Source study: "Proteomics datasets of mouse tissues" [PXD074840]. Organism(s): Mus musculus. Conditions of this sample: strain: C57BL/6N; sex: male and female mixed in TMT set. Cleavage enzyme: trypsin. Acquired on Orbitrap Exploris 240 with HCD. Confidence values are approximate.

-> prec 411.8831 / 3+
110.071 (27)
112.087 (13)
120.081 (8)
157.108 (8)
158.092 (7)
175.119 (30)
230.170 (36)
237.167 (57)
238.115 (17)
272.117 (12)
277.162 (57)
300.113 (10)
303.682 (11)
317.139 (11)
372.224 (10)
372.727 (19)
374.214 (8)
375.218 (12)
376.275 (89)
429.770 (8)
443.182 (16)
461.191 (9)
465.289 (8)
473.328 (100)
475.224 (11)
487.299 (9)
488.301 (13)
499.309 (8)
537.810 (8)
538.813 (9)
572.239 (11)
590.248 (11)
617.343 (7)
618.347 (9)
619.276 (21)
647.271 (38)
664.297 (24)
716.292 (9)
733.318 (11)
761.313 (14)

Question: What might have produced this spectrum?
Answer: {"RC[+57.0215]WSGNPK[+229.1629]": "confident"}

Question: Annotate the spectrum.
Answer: 112.09: immonium R-NH3, 230.17: intact tag, 237.17: y2^2, 300.11: b2-NH3, 317.14: b2, 376.28: y1, 473.33: y2, 475.22: a3, 572.24: b4-H2O, 590.25: b4, 619.28: a5, 647.27: b5, 733.32: a6, 761.31: b6

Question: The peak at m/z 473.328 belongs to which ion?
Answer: The peak at m/z 473.328 is y2: the last 2 residues (PK), charge 1+.